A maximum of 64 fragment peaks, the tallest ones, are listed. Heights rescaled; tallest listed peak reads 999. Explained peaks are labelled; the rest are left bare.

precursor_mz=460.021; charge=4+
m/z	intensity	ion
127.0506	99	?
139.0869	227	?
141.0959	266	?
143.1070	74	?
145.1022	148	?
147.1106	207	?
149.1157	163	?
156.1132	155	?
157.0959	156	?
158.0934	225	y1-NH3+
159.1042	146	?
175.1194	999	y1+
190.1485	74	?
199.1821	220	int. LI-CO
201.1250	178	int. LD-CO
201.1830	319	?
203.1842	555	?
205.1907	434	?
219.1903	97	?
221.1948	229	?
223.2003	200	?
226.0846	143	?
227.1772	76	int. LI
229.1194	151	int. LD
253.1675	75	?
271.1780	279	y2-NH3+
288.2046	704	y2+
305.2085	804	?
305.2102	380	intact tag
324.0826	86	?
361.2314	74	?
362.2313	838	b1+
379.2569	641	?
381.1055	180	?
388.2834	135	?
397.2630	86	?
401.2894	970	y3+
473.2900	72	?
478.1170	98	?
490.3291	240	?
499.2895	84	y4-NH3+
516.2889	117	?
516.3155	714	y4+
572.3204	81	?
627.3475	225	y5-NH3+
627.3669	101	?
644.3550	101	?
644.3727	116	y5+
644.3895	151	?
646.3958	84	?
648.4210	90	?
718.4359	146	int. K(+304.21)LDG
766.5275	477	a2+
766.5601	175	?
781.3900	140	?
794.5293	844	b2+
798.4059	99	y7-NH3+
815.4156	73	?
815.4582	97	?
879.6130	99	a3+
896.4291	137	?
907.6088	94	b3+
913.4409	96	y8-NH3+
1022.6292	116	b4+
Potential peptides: {"(+304.21)-GK(+304.21)LDGNQDLIR": "99%"}
PTMs: an iTRAQ 8-plex tag on the N-terminus and an iTRAQ 8-plex tag on K2
Share of listed intensity explained: 52%
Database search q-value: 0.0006
Species: Felis catus
Measured neutral mass: 1836.055 Da
Order not fixed by the main ion series: G5-N6

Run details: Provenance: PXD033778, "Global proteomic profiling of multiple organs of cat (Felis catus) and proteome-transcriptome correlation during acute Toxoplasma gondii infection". Species of origin: Felis catus. Recorded for this sample: time: 7 days post-infection. Digested with trypsin. The measurements were made on TripleTOF 5600.